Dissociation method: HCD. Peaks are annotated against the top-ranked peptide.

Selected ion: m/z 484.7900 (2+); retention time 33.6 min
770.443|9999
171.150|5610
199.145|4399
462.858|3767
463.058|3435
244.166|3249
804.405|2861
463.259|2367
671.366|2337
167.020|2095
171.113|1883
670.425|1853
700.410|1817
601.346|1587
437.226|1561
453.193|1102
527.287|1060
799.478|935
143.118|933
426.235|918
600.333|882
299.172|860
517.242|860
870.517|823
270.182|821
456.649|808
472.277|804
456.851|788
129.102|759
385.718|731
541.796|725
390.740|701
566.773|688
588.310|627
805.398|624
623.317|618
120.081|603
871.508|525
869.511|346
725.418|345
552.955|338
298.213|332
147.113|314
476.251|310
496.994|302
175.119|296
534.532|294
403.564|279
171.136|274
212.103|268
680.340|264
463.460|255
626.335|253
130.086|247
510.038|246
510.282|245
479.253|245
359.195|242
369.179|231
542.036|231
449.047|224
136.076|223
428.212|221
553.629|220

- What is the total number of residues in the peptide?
  Number of residues: 9.

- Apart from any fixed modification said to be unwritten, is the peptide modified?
  The answer is no.

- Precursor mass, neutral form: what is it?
  967.565 Da, which is the difference m/z − 1.00728 multiplied by 2.

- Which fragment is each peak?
  y1 (147.113) | y2 (244.166) | y3 (359.195) | y4 (472.277) | y5 (600.333) | y6 (671.366) | y7 (770.443) | y8 (869.511) | b2 (199.145) | b3 (298.213) | b7 (725.418) | y1-H2O (129.102) | y1-NH3 (130.086) | a2 (171.150) | VA-CO internal (143.118) | VA internal (171.113) | VVA internal (270.182) | VAQ internal (299.172) | AQID internal (428.212)

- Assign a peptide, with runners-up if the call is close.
  VVVAQIDPK (fairly high)

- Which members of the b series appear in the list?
  b2, b3 and b7.

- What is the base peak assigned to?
  m/z 770.443: y7, the last 7 residues (VAQIDPK), charge 1+.

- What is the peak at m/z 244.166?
  m/z: 244.166 | Ion: y2 | Description: the last 2 residues (PK), charge 1+